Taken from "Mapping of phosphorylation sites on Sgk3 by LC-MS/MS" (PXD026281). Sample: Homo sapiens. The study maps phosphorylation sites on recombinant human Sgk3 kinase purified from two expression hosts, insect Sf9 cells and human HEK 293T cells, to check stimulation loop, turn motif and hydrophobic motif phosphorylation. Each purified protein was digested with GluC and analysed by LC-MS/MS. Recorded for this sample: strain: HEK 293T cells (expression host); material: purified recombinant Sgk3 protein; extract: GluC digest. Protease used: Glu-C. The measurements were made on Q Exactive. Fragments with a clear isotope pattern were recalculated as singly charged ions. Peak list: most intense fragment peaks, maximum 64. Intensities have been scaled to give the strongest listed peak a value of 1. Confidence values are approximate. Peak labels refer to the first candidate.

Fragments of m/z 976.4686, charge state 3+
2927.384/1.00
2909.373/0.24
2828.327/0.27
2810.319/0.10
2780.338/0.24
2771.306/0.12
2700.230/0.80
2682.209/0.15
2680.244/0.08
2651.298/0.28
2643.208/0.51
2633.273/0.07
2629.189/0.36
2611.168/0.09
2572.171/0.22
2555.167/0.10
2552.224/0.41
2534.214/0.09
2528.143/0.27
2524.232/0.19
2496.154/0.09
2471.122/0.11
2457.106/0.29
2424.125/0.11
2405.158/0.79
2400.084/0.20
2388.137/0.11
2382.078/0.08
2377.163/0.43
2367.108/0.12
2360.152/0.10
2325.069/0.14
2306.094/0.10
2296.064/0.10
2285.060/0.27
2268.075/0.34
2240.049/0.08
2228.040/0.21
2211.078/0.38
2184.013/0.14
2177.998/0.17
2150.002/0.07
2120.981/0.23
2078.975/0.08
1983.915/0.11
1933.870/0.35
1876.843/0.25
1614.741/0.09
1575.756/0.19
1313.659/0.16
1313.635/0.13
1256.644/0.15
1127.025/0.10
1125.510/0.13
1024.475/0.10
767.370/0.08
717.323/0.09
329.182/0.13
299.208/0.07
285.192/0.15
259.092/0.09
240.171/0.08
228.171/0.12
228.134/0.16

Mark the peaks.
717.32 = y5+, 1313.66 = y10+, 1575.76 = y12+ +FD, 1876.84 = y15+ +GED, 1933.87 = y16+ +G, 2184.01 = y18+ +HL, 2285.06 = y19+ +T, 2400.08 = y20+ +D, 2457.11 = y21+ +G, 2528.14 = y22+ +A, 2629.19 = y23+ +T, 2700.23 = y24+ +A, 2828.33 = y25+ +K, 228.17 = b2+ +VK, 299.21 = b3+ +A, 1614.74 = b16+, 2211.08 = b21+, 2405.16 = b22+ +H[Carbamidomethyl], 2552.22 = b23+ +F, 2651.30 = b24+ +V, 2780.34 = b25+ +E, 259.09 = y2-H2O+, 2382.08 = y20-H2O+, 2611.17 = y23-H2O+, 2682.21 = y24-H2O+, 2810.32 = y25-H2O+, 2388.14 = b22-NH3+, 2534.21 = b23-H2O+, 2633.27 = b24-H2O+, 2377.16 = a22+, 2524.23 = a23+, 2927.38 = parent+, 228.13 = internal LGG

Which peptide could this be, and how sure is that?
VKATAGDTHLGGEDFDNRLVNH[Carbamidomethyl]FVEE [probable, 85%]

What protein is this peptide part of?
Heat shock 70 kDa protein 1A (HSPA1A, P0DMV8), residues 219 to 244.

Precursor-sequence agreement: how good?
m/z calculated: 976.4688. Resulting error: -0.2 ppm.

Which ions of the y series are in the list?
y5, y10, y12, y15, y16, y18, y19, y20, y21, y22, y23, y24 and y25.

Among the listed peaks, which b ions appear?
b2, b3, b16, b21, b22, b23, b24 and b25.